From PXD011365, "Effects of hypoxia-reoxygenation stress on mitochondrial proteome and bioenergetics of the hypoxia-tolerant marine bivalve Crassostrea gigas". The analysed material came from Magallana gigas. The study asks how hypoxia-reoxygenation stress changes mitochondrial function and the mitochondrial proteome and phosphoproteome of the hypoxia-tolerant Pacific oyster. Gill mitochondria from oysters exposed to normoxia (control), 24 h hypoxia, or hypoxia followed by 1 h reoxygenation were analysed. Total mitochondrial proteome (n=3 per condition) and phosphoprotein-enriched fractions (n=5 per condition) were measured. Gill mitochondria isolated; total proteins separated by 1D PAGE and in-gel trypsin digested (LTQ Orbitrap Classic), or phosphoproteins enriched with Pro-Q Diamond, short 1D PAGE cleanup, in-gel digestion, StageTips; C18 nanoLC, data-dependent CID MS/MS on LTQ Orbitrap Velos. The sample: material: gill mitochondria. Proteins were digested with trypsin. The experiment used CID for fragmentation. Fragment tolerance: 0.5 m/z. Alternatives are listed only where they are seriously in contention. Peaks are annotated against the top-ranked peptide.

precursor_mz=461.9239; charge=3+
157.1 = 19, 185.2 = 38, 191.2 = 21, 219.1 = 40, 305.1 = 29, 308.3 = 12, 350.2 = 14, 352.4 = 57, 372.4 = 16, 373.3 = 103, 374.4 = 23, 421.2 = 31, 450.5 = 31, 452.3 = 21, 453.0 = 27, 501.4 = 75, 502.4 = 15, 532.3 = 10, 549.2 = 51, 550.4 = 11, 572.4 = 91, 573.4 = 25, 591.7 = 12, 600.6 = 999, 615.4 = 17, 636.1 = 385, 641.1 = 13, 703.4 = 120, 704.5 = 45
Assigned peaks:
185.2 → b2
450.5 → y8²⁺
600.6 → y11²⁺
636.1 → y12²⁺
Matches:
1. LAGNEGVKPLTER (0.90)
Modified residues: none | Formula: C59H102N18O20 | Calculated monoisotopic mass: 1382.7518 Da | Mass error: -1.4 ppm | Intensity explained: 62% | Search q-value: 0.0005 | From protein: Methyltransferase FkbM domain-containing protein (CGI_10006333, K1PVI5) | Location: 92-104 | Protein's organism: Magallana gigas | Order taken from the database: G3-E5, G6-R13